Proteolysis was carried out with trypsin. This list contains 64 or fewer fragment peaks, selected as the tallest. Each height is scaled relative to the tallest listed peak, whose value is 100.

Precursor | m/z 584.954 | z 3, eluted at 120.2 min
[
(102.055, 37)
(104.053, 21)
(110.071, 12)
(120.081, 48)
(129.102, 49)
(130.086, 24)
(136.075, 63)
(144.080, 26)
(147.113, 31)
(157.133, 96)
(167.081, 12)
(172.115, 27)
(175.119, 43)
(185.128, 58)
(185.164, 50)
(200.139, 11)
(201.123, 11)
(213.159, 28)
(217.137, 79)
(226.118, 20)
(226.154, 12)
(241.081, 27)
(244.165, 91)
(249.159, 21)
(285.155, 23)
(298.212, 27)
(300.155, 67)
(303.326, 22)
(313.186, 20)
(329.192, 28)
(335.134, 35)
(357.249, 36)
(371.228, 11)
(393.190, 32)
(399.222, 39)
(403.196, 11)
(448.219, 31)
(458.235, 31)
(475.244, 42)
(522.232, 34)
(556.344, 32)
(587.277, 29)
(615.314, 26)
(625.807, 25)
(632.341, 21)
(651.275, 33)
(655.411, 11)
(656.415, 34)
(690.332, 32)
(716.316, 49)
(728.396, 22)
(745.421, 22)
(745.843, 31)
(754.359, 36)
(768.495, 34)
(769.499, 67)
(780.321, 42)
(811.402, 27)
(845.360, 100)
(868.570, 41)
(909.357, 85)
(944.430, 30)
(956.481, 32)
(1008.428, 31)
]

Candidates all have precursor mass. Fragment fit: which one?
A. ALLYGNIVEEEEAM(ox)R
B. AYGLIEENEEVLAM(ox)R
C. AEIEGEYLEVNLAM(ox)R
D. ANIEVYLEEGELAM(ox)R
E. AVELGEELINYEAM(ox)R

A

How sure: 0.99
Ion assignments:
m/z 175.119: y1
m/z 393.190: y3
m/z 522.232: y4
m/z 651.275: y5
m/z 780.321: y6
m/z 909.357: y7
m/z 1008.428: y8
m/z 185.128: b2
m/z 298.212: b3
m/z 632.341: b6
m/z 745.421: b7
m/z 329.192: y3-CH4SO
m/z 458.235: y4-CH4SO
m/z 587.277: y5-CH4SO
m/z 716.316: y6-CH4SO
m/z 845.360: y7-CH4SO
m/z 944.430: y8-CH4SO
m/z 615.314: b6-NH3
m/z 728.396: b7-NH3
m/z 157.133: a2
m/z 285.155: int GNI
m/z 335.134: int YGN
m/z 448.219: int LYGN
m/z 102.055: imm E
m/z 104.053: imm M
m/z 136.075: imm Y
Likely also present: ADIVIVGVGVPK (2+, m/z 583.86): y1 147.113, y2 244.165, b3 300.155, b4 399.222, y6 556.344, y7 655.411, y8 768.495